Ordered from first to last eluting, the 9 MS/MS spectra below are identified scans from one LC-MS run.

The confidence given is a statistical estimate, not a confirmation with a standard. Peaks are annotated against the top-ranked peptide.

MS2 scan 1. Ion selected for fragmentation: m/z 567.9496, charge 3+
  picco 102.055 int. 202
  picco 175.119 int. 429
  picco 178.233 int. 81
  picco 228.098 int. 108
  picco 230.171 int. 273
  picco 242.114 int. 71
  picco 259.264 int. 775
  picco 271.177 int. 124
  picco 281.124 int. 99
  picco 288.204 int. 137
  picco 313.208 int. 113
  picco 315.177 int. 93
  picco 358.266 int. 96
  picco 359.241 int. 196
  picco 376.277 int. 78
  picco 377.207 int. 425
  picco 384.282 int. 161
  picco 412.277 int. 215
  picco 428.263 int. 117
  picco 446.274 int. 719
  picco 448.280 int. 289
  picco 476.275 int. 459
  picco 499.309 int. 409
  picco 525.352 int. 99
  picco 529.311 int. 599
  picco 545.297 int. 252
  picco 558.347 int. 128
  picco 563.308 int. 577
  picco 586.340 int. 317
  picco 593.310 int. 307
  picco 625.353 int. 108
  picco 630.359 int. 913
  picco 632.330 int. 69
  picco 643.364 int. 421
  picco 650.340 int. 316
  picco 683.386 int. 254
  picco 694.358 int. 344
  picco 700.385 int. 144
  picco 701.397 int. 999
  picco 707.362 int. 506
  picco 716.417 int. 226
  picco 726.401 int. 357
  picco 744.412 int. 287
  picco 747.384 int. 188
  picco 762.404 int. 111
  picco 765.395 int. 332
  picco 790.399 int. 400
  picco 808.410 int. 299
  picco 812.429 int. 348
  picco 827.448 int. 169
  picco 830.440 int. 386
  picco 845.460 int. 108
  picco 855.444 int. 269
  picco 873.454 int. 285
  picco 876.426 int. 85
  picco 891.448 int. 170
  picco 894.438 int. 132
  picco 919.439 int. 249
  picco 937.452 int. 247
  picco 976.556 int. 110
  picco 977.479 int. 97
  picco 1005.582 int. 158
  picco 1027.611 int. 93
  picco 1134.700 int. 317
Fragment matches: 175.12 y1, 288.20 y2, 359.24 y3, 446.27 y4, 593.31 y5, 694.36 y6, 765.40 y7, 894.44 y8, 377.21 b1, 476.28 b2, 563.31 b3, 650.34 b4, 707.36 b5, 808.41 b6, 937.45 b7, 271.18 y2-NH3, 428.26 y4-H2O, 529.31 y5-CH4SO, 630.36 y6-CH4SO, 701.40 y7-CH4SO, 747.38 y7-H2O, 830.44 y8-CH4SO, 876.43 y8-H2O, 977.48 y9-H2O, 412.28 b2-CH4SO, 499.31 b3-CH4SO, 545.30 b3-H2O, 586.34 b4-CH4SO, 632.33 b4-H2O, 643.36 b5-CH4SO, 744.41 b6-CH4SO, 790.40 b6-H2O, 873.45 b7-CH4SO, 919.44 b7-H2O, 448.28 a2, 102.06 imm. E, 230.17 whole tag
Peptide: [TMT6plex]-M[Oxidation]VSSGTEATM[Oxidation]SALR
Confidence: 0.99
Not ruled out: none in contention

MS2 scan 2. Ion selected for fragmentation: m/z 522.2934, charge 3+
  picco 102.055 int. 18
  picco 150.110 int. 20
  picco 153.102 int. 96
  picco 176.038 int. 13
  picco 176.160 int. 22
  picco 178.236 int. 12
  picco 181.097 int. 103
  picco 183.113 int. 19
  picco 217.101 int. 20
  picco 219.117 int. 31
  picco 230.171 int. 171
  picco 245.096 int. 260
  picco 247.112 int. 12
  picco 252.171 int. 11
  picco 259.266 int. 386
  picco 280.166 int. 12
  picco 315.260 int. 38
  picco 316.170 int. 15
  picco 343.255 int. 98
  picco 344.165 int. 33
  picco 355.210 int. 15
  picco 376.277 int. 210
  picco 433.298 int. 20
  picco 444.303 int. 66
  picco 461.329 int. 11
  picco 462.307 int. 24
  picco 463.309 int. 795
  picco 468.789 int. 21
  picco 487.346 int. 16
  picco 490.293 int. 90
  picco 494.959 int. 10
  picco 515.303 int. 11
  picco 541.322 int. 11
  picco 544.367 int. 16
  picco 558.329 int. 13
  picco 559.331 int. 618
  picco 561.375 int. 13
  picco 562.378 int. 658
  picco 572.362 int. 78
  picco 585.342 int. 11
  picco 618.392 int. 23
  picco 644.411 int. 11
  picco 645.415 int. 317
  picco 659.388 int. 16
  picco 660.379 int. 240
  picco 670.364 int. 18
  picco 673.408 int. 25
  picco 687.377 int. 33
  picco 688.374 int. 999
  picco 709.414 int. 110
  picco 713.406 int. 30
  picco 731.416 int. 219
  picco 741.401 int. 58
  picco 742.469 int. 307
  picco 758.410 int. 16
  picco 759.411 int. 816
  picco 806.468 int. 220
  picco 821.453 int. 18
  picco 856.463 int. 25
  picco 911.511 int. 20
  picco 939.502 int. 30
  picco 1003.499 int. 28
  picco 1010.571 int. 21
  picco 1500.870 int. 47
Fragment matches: 376.28 y1, 463.31 y2, 562.38 y3, 709.41 y4, 355.21 y4++, 806.47 y5, 343.26 b1, 444.30 b2, 559.33 b3, 688.37 b4, 759.41 b5, 856.46 b6, 1003.50 b7, 544.37 y3-H2O, 645.42 y4-CH4SO, 742.47 y5-CH4SO, 541.32 b3-H2O, 670.36 b4-H2O, 741.40 b5-H2O, 939.50 b7-CH4SO, 315.26 a1, 660.38 a4, 731.42 a5, 217.10 internal PM[Oxidation]-CO, 219.12 internal M[Oxidation]V-CO, 245.10 internal PM[Oxidation], 247.11 internal M[Oxidation]V, 344.17 internal PM[Oxidation]V, 102.06 imm. E, 230.17 whole tag
Peptide: [TMT6plex]-LTDEAPM[Oxidation]VSK[TMT6plex]
Confidence: 0.99
Not ruled out: none in contention

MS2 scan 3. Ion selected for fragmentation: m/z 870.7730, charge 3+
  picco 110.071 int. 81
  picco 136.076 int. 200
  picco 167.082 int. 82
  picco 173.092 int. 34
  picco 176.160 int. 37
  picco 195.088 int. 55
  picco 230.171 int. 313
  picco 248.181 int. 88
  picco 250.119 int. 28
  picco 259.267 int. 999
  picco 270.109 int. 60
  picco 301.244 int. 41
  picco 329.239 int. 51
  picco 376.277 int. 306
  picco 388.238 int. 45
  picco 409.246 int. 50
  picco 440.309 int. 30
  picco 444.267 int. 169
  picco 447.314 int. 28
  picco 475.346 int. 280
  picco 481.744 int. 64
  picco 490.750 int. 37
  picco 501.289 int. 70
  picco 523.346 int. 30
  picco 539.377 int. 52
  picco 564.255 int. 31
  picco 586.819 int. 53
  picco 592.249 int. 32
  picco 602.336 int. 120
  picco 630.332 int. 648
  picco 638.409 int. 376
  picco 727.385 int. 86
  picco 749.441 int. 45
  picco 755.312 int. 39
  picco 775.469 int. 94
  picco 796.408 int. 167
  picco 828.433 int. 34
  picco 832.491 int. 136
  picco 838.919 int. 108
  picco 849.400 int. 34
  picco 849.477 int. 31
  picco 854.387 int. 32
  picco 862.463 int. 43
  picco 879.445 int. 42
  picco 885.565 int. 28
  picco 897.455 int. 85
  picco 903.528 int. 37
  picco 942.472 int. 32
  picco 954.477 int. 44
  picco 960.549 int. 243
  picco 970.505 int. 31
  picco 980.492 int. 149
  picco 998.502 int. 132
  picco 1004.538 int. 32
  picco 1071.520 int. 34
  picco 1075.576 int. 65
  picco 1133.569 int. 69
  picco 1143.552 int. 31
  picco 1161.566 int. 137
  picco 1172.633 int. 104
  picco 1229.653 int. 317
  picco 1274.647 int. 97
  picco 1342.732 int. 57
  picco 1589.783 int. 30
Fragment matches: 376.28 y1, 523.35 y2, 749.44 y4, 1133.57 y16++, 409.25 b3++, 1274.65 b8, 230.17 whole tag
Peptide: [TMT6plex]-DK[TMT6plex]DGGNNDTGWENPEFK[TMT6plex]
Confidence: 0.90
Not ruled out: none in contention

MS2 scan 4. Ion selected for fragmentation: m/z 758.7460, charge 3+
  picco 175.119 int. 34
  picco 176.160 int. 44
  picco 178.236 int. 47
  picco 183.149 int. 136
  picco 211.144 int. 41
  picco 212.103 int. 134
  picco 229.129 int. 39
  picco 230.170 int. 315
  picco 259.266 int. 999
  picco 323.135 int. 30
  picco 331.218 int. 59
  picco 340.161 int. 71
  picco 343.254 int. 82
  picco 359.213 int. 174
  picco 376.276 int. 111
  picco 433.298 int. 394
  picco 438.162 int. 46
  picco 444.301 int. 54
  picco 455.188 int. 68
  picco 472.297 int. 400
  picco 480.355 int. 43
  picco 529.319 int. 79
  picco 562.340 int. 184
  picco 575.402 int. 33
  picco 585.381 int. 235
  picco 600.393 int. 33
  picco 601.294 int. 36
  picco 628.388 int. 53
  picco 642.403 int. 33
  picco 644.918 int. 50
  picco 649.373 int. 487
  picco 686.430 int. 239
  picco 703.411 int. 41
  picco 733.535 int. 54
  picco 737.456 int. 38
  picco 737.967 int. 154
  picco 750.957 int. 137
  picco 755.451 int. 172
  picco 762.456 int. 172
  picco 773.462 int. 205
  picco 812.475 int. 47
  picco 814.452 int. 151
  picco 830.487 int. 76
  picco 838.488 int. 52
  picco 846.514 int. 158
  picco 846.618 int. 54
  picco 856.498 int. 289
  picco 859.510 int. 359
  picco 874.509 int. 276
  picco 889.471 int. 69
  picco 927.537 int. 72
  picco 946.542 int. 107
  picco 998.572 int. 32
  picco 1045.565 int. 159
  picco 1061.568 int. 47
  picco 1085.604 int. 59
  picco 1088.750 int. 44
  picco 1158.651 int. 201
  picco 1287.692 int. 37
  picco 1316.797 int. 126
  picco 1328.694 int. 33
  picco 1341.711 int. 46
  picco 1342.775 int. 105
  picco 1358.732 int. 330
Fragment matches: 376.28 y1, 433.30 y2, 562.34 y3, 649.37 y4, 762.46 y5, 859.51 y6, 946.54 y7, 1061.57 y8, 343.25 b1, 472.30 b2, 585.38 b3, 686.43 b4, 773.46 b5, 874.51 b6, 1085.60 b8, 1328.69 b10, 755.45 b5-H2O, 856.50 b6-H2O, 444.30 a2, 846.51 a6, 183.15 internal PL-CO, 211.14 internal PL, 212.10 internal PN, 340.16 internal PNQ, 455.19 internal PNQD, 230.17 whole tag
Peptide: [TMT6plex]-LEITSTPNQDSPLSEGK[TMT6plex]
Confidence: 0.99
Not ruled out: none in contention

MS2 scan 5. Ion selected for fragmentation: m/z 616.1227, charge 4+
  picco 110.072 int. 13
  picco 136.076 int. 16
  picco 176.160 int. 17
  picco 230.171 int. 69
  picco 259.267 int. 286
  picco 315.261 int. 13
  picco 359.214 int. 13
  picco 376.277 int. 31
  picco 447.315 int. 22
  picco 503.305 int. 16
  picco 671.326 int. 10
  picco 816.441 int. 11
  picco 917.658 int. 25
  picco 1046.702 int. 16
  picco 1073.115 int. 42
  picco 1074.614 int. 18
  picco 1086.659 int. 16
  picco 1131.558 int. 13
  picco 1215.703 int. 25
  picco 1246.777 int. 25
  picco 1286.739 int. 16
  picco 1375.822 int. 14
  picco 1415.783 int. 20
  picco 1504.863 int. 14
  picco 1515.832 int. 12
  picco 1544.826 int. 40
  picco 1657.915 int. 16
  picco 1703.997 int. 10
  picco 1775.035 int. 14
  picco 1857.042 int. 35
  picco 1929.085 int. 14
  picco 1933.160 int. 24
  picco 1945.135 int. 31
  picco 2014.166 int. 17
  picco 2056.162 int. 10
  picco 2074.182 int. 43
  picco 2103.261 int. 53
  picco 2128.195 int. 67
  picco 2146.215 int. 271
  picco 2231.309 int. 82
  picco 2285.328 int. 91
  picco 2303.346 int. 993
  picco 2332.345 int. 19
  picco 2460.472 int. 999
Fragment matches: 376.28 y1, 447.32 y2, 917.66 y4, 1046.70 y5, 1246.78 y7, 1375.82 y8, 1504.86 y9, 1933.16 y11, 2103.26 y13, 359.21 b1, 1086.66 b6, 1215.70 b7, 1286.74 b8, 1415.78 b9, 1544.83 b10, 1657.92 b11, 230.17 whole tag
Peptide: [TMT6plex]-EGIAK[TMT6plex]EEAEELK[TMT6plex]AK[TMT6plex]
Confidence: 0.90
Not ruled out: none in contention

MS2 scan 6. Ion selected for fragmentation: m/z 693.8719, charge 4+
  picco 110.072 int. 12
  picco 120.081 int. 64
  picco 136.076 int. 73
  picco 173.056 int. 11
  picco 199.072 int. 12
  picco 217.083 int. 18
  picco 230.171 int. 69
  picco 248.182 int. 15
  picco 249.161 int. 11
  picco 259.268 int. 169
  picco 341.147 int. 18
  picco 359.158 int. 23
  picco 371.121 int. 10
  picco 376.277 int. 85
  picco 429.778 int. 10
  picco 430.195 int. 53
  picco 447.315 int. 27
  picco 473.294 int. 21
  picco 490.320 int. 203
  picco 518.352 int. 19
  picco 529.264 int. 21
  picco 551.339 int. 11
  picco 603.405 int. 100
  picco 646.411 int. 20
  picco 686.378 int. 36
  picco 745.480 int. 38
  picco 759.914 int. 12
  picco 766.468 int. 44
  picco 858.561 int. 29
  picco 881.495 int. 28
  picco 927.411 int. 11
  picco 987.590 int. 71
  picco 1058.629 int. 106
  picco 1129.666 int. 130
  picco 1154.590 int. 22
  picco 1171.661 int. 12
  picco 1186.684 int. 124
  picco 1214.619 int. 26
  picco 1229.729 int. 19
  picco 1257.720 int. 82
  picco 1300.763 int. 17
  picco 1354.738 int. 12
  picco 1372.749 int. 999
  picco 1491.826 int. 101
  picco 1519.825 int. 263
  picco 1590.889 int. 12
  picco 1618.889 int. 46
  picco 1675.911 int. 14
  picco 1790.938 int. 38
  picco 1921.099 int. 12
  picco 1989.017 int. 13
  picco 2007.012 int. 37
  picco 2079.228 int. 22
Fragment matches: 376.28 y1, 490.32 y2, 603.41 y3, 766.47 y4, 881.50 y5, 1154.59 y8, 429.78 b4++, 987.59 b5, 1058.63 b6, 1129.67 b7, 1186.68 b8, 1257.72 b9, 1372.75 b10, 1519.83 b11, 1618.89 b12, 1675.91 b13, 1790.94 b14, 2007.01 b16, 473.29 y2-NH3, 1354.74 b10-H2O, 1989.02 b16-H2O, 1229.73 a9, 1491.83 a11, 1590.89 a12, 173.06 internal GD, 199.07 internal DT-H2O, 217.08 internal DT, 120.08 imm. F, 136.08 imm. Y, 230.17 whole tag
Peptide: [TMT6plex]-AK[TMT6plex]EAEAAGADFVGDTDYINK[TMT6plex]
Confidence: 0.99
Not ruled out: none in contention

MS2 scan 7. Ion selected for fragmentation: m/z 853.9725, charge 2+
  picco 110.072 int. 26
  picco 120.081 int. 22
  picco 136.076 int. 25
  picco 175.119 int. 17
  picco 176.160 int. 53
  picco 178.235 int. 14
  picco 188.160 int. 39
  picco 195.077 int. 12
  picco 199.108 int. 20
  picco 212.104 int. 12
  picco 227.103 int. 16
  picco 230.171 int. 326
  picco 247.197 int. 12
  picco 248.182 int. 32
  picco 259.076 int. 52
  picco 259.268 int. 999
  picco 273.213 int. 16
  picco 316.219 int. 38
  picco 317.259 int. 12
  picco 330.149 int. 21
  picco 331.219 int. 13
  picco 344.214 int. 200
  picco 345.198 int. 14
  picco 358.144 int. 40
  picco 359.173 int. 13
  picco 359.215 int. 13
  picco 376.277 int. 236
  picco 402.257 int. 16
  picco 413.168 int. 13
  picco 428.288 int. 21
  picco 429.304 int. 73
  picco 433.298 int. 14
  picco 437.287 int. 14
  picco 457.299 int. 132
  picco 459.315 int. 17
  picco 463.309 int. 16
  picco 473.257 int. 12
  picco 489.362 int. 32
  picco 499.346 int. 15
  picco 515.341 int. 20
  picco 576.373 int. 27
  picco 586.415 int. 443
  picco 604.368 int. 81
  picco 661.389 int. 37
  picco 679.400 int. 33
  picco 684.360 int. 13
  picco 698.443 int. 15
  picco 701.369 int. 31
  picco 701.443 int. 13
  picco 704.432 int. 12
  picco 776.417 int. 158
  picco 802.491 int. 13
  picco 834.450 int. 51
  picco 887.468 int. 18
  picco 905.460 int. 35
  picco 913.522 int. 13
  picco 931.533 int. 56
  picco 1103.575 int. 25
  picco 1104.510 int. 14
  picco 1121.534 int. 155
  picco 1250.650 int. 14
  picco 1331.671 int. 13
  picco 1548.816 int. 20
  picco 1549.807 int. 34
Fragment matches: 376.28 y1, 433.30 y2, 331.22 b1, 402.26 b2, 515.34 b3, 1331.67 b10, 230.17 whole tag
Peptide: [TMT6plex]-TALLWEDESGK[TMT6plex]
Confidence: 0.90
Not ruled out: none in contention

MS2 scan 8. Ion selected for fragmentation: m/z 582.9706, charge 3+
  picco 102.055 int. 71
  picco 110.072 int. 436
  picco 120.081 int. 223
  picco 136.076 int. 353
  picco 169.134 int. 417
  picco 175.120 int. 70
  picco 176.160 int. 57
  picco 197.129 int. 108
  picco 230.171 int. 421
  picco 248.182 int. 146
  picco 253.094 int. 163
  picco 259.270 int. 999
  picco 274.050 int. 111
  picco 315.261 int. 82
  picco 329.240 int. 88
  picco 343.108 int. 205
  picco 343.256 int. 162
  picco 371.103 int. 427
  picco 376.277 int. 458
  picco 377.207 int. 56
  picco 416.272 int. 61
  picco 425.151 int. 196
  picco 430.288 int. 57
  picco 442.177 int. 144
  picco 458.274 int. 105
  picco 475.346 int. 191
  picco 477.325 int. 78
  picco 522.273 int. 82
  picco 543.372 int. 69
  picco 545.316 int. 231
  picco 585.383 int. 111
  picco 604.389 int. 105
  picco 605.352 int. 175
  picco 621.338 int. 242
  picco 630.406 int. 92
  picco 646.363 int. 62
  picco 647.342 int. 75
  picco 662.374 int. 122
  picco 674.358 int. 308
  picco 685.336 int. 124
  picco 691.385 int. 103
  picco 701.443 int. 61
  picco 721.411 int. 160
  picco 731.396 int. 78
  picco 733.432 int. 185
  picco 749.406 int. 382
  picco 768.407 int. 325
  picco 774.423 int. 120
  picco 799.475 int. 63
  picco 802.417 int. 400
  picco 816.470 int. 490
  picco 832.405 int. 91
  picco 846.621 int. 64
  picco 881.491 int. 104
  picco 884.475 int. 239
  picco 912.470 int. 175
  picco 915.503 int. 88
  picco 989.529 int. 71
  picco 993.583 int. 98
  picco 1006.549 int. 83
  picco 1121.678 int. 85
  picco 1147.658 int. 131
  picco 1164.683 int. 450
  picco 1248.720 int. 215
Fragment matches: 175.12 y1, 522.27 y4, 685.34 y5, 832.41 y6, 329.24 b1, 416.27 b2, 545.32 b3, 674.36 b4, 802.42 b5, 915.50 b6, 458.27 y4-CH4SO, 621.34 y5-CH4SO, 768.41 y6-CH4SO, 881.49 y7-CH4SO, 646.36 a4, 774.42 a5, 102.06 imm. E, 120.08 imm. F, 136.08 imm. Y, 230.17 whole tag
Peptide: [TMT6plex]-VSEEQLFYLM[Oxidation]SR
Confidence: 0.99
Not ruled out: none in contention
Apparently also in the isolation window: [TMT6plex]-ISLSADPVEEVK[TMT6plex]/3 at m/z 582.34, with 376.28 y1, 430.29 b2, 475.35 y2, 543.37 b3, 604.39 y3, 630.41 b4, 701.44 b5, 733.43 y4, 816.47 b6

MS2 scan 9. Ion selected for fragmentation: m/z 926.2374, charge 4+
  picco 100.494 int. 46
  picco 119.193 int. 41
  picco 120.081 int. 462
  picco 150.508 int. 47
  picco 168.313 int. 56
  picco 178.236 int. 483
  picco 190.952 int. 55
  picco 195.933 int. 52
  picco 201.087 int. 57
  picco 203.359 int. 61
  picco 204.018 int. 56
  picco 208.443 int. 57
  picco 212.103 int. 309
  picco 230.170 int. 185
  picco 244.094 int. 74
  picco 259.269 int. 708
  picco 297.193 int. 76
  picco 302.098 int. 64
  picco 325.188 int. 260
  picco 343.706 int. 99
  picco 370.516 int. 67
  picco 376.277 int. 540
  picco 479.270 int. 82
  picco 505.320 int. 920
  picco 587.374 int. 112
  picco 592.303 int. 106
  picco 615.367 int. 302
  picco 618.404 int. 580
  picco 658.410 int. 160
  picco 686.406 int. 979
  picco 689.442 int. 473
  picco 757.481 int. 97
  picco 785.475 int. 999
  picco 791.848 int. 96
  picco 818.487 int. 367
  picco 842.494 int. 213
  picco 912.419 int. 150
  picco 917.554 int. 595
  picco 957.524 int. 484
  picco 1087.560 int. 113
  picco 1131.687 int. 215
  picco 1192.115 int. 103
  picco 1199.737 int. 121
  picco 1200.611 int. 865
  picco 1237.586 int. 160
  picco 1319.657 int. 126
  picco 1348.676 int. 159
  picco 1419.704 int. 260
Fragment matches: 376.28 y1, 505.32 y2, 618.40 y3, 689.44 y4, 818.49 y5, 917.55 y6, 1131.69 y8, 615.37 b4, 686.41 b5, 785.48 b6, 842.49 b7, 957.52 b8, 1200.61 b11, 587.37 a4, 658.41 a5, 757.48 a6, 201.09 internal EA, 212.10 internal PN, 244.09 internal NE, 302.10 internal GDE, 325.19 internal PNL, 120.08 imm. F, 230.17 whole tag
Peptide: [TMT6plex]-GLNTAVGDEGGFAPNLGSNEEALQTIVEAIEK[TMT6plex]
Confidence: 0.90
Not ruled out: none in contention

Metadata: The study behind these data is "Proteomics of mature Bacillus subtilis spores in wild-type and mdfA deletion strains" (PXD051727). Sample: Bacillus subtilis PY79. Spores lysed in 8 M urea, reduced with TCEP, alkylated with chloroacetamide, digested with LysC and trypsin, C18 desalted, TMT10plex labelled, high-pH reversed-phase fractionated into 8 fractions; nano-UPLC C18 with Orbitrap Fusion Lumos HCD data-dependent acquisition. Proteolysis: trypsin.